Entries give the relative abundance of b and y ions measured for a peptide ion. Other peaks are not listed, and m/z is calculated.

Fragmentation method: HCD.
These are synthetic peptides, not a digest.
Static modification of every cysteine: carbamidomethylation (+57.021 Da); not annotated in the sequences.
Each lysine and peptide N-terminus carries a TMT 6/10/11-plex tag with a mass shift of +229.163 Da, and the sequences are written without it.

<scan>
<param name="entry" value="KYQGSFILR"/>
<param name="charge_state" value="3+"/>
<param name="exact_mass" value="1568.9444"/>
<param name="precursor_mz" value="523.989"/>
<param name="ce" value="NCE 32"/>
<mz>175.119 288.203 294.218 375.749 439.779 468.289 511.805 548.355 585.340 587.428 635.388 641.882 692.409 698.424 820.468 983.531 1169.672 1282.756</mz>
<I>5088 175 1404 702 1578 702 3333 351 10000 175 351 9648 2106 4561 1053 1578 351 175</I>
<ann>"y1" "y2" "b1^2" "b2^2" "b3^2" "b4^2" "b5^2" "y4" "b6^2" "b1" "y5" "b7^2" "y6" "b8^2" "y7" "y8" "b6" "b7"</ann>
</scan>

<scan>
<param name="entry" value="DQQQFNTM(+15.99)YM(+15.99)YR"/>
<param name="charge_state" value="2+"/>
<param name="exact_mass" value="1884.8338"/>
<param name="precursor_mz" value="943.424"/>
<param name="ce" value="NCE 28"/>
<mz>175.119 338.182 345.197 473.256 485.218 601.314 648.281 729.373 876.441 896.364 990.484 1010.407 1091.532 1238.567 1285.534 1401.631</mz>
<I>4299 1600 10000 3601 600 3301 1200 4199 4099 1400 1801 800 1100 1100 700 500</I>
<ann>"y1" "y2" "b1" "b2" "y3" "b3" "y4" "b4" "b5" "y6" "b6" "y7" "b7" "b8" "y9" "b9"</ann>
</scan>

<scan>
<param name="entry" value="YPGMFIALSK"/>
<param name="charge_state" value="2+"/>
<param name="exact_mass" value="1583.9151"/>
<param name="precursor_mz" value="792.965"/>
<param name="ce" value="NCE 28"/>
<mz>376.276 393.234 463.308 490.286 547.308 576.392 596.852 647.429 678.348 760.513 825.417 907.581 938.501 1009.538 1095.643 1122.622 1192.696 1209.654</mz>
<I>800 10000 1400 300 200 900 2000 1500 600 900 700 600 600 500 200 500 5098 200</I>
<ann>"y1" "b1" "y2" "b2" "b3" "y3" "y9^2" "y4" "b4" "y5" "b5" "y6" "b6" "b7" "y8" "b8" "y9" "b9"</ann>
</scan>

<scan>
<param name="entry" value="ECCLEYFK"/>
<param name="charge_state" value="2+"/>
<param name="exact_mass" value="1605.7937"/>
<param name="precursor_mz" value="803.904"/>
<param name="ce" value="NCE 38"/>
<mz>359.213 376.276 519.243 523.344 679.274 686.407 792.358 815.450 921.401 928.534 1084.464 1248.595</mz>
<I>6099 9800 2500 3999 4800 6201 4299 3000 10000 1400 4500 1300</I>
<ann>"b1" "y1" "b2" "y2" "b3" "y3" "b4" "y4" "b5" "y5" "b6" "y7"</ann>
</scan>

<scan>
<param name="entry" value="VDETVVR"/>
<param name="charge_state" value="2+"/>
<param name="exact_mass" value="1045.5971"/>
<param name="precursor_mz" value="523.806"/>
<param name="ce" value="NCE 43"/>
<mz>175.119 274.187 329.239 373.256 444.266 474.303 573.308 603.346 674.356 718.373 773.424</mz>
<I>10000 900 1600 500 3999 2000 3799 3601 5698 1200 2000</I>
<ann>"y1" "y2" "b1" "y3" "b2" "y4" "b3" "y5" "b4" "y6" "b5"</ann>
</scan>

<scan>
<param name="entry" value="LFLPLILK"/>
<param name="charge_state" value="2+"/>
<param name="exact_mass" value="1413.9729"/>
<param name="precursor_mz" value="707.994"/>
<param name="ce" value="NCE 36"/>
<mz>343.254 376.276 406.794 489.360 490.323 602.444 603.407 700.460 715.528 812.581 925.665 926.628 1039.712 1072.733</mz>
<I>4099 2700 200 2700 6699 1600 6802 300 600 10000 1700 1400 600 1899</I>
<ann>"b1" "y1" "y5^2" "y2" "b2" "y3" "b3" "b4" "y4" "y5" "y6" "b6" "b7" "y7"</ann>
</scan>

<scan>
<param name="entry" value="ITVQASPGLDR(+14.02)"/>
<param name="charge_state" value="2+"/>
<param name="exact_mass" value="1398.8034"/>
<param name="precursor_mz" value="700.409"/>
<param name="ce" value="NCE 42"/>
<mz>189.135 304.162 343.254 417.246 444.302 474.267 543.370 571.320 658.352 671.429 729.389 742.466 829.498 857.448 956.516 983.572 1057.564 1211.683</mz>
<I>10000 400 4500 100 4399 300 2300 1600 600 3301 800 1700 1400 800 500 300 1300 100</I>
<ann>"y1" "y2" "b1" "y3" "b2" "y4" "b3" "y5" "y6" "b4" "y7" "b5" "b6" "y8" "y9" "b8" "y10" "b10"</ann>
</scan>

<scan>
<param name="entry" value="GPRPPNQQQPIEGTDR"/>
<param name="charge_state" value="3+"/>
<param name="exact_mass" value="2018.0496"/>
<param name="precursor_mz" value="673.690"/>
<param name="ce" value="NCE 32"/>
<mz>175.119 270.676 287.192 290.146 391.194 394.201 424.751 448.215 488.780 540.346 552.809 577.258 616.839 665.365 690.342 721.907 740.363 786.428 787.394 814.939 865.463 866.940 915.453 922.976 976.553 1043.512 1104.611 1171.570 1232.670 1479.719</mz>
<I>8501 500 800 300 200 1200 800 5498 1200 900 2500 1300 10000 1100 600 3899 1600 7500 8799 1000 800 1100 1801 9102 200 700 500 400 1000 200</I>
<ann>"y1" "b3^2" "b1" "y2" "y3" "y7^2" "b6^2" "y4" "b7^2" "b3" "b8^2" "y5" "b9^2" "b10^2" "y6" "b11^2" "y13^2" "b12^2" "y7" "b13^2" "b14^2" "y15^2" "y8" "b15^2" "b7" "y9" "b8" "y10" "b9" "y13"</ann>
</scan>

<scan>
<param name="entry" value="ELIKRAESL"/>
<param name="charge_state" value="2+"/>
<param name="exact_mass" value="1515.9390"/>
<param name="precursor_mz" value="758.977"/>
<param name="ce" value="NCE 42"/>
<mz>359.213 471.823 472.297 523.332 549.874 575.315 579.874 585.381 649.913 693.429 932.573 1045.657 1158.741</mz>
<I>10000 1000 8999 2200 3101 2100 2800 6401 3201 2200 1500 3201 3401</I>
<ann>"b1" "b4^2" "b2" "y7^2" "b5^2" "y5" "y8^2" "b3" "b7^2" "b8^2" "y6" "y7" "y8"</ann>
</scan>

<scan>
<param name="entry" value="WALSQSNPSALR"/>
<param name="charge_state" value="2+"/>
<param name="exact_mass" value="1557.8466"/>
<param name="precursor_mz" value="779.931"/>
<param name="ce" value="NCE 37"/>
<mz>175.119 288.203 359.240 416.250 446.272 487.287 543.325 600.371 657.368 687.403 744.400 815.461 872.458 902.493 959.490 1016.536 1072.575 1113.589 1143.612 1200.621 1271.658</mz>
<I>9116 588 883 8823 588 8823 3823 6177 1471 2646 2059 2354 2059 2354 6763 5884 5884 588 10000 883 883</I>
<ann>"y1" "y2" "y3" "b1" "y4" "b2" "y5" "b3" "y6" "b4" "y7" "b5" "y8" "b6" "y9" "b7" "y10" "b8" "y11" "b9" "b10"</ann>
</scan>

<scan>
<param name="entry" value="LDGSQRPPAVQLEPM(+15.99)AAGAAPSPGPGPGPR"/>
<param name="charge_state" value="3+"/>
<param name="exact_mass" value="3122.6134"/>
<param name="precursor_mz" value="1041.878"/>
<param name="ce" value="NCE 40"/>
<mz>175.119 272.172 290.664 329.193 343.254 367.701 411.217 426.246 443.751 458.281 483.267 492.277 495.262 515.303 559.291 576.322 580.320 602.335 625.856 637.342 689.886 730.393 734.394 746.428 810.949 821.426 859.475 886.494 918.479 968.512 989.516 1060.553 1117.575 1119.570 1151.637 1188.612 1250.705 1259.649 1261.650 1378.764 1491.848 1620.891</mz>
<I>1400 1200 300 300 3401 500 500 2700 1300 7700 800 300 300 1200 200 1200 2500 2600 1600 1200 5698 2700 5498 2500 4099 1400 1300 2400 10000 300 3301 1899 4900 2200 600 3701 1000 3601 2000 1200 400 1000</I>
<ann>"y1" "y2" "y6^2" "y3" "b1" "y8^2" "y9^2" "y4" "b6^2" "b2" "y5" "b7^2" "y11^2" "b3" "y13^2" "b9^2" "y6" "b4" "b10^2" "y7" "b11^2" "b5" "y8" "b12^2" "b13^2" "y9" "b14^2" "b6" "y10" "b16^2" "y11" "y12" "y13" "y24^2" "b9" "y14" "b10" "y15" "y26^2" "b11" "b12" "b13"</ann>
</scan>

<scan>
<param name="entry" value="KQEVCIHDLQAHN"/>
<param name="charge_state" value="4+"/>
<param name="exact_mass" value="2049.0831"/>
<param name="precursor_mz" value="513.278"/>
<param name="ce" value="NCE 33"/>
<mz>133.061 270.120 294.218 341.157 358.247 417.696 422.768 451.929 469.215 472.302 474.238 490.271 527.966 552.318 570.652 582.299 594.331 608.860 640.017 677.389 697.326 734.903 791.445 834.385 855.474 890.993</mz>
<I>2200 1899 400 700 400 1100 1899 2000 300 3301 100 10000 3601 8701 7700 1300 4199 5400 400 600 2100 1100 600 700 600 500</I>
<ann>"y1" "y2" "b1^2" "y3" "b2^2" "y7^2" "b3^2" "b7^3" "y4" "b4^2" "y8^2" "b8^3" "b9^3" "b5^2" "b10^3" "y5" "b11^3" "b6^2" "b12^3" "b7^2" "y6" "b8^2" "b9^2" "y7" "b10^2" "b11^2"</ann>
</scan>

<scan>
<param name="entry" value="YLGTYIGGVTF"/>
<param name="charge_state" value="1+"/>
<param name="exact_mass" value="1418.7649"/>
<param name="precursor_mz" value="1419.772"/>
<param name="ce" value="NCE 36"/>
<mz>267.134 393.234 506.318 563.339 664.387 827.450 940.534 997.556 1054.577 1153.646</mz>
<I>500 8198 4399 5200 10000 7002 2000 2200 2900 600</I>
<ann>"y2" "b1" "b2" "b3" "b4" "b5" "b6" "b7" "b8" "b9"</ann>
</scan>